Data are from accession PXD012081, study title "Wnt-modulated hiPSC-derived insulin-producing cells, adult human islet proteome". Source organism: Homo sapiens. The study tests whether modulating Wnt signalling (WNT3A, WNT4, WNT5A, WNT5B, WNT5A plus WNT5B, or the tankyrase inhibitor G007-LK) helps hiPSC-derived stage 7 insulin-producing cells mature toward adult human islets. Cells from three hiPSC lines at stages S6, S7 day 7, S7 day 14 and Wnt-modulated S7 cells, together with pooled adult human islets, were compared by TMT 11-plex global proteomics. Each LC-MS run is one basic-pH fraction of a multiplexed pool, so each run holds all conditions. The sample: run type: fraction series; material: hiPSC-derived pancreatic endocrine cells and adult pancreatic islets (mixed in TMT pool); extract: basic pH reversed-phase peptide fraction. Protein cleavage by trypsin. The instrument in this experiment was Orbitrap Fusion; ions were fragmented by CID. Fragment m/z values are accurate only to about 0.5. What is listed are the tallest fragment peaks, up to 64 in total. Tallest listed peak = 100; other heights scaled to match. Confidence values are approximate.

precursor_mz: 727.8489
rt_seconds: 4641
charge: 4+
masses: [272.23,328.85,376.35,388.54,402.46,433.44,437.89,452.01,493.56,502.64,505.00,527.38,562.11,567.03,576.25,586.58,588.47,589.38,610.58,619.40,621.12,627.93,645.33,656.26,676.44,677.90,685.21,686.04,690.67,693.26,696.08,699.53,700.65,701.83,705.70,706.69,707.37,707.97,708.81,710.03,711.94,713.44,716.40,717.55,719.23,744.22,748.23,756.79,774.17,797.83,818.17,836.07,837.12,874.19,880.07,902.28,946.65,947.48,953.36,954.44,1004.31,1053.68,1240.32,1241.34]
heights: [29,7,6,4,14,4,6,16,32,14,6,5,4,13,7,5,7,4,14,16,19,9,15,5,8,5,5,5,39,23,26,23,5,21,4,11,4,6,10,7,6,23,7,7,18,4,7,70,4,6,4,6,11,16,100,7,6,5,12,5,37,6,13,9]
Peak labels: 272.23 is y2 +PR, 707.97 is y12++, 756.79 is y13++ +P, 880.07 is y15++ +SC[+57.0215], 953.36 is y16++ +F, 1004.31 is y17++ +T, 1053.68 is y18++ +V, 527.38 is b2 +[+229.1629]-C[+57.0215]H, 656.26 is b3 +E, 328.85 is b3++, 402.46 is b4++ +F, 902.28 is b5 +V, 452.01 is b5++, 502.64 is b6++ +T, 619.40 is b8++ +FS, 699.53 is b9++ or y12-NH3++
Top candidate: [+229.1629]-C[+57.0215]HEFVTFSC[+57.0215]PGADK[+229.1629]GPASDDPR - very high
Elemental formula: C119[13C]8H192N32[15N]2O40S2 | Calculated monoisotopic mass: 2907.3686 Da | Explained intensity: 43% | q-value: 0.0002 | Organism: Homo sapiens | Observed mass: 2907.366 Da